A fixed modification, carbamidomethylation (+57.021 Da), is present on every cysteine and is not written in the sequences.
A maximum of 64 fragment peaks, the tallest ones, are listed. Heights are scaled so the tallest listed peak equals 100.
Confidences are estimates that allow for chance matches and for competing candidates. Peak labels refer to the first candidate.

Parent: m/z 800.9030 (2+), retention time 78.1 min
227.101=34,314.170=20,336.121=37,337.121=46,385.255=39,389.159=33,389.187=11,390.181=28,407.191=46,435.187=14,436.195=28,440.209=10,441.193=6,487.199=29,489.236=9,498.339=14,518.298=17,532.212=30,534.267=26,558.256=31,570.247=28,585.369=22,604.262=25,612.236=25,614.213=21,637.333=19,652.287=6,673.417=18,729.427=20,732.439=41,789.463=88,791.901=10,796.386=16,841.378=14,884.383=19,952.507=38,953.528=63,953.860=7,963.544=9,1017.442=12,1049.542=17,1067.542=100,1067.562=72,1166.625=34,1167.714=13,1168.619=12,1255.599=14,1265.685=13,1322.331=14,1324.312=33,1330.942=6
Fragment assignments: 385.255: y3, 498.339: y4, 585.369: y5, 732.439: y6, 789.463: y7, 1067.542: y9, 1166.625: y10, 1265.685: y11, 336.121: b3, 435.187: b4, 1049.542: y9-H2O, 407.191: a4, 791.901: parent-H2O^2+, 314.170: internal VVD
Possible identities:
1. GDYVVDYGFSLLPR 99%
Modifications: none
Molecular formula: C75H109N17O22
Error: -1.2 ppm
Bonds covered: 8 of 13
Source protein: TonB-dependent receptor, plug (Fjoh_3092, A5FFB9)
Protein positions: 463-476
Protein's organism: Flavobacterium johnsoniae

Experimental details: Species: Flavobacterium johnsoniae. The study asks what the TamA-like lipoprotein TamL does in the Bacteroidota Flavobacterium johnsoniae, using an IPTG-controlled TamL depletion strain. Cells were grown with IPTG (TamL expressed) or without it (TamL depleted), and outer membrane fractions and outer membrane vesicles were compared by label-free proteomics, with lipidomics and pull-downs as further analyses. Sample details: medium: CYE medium. enzyme=trypsin. Instrument of acquisition: timsTOF Pro.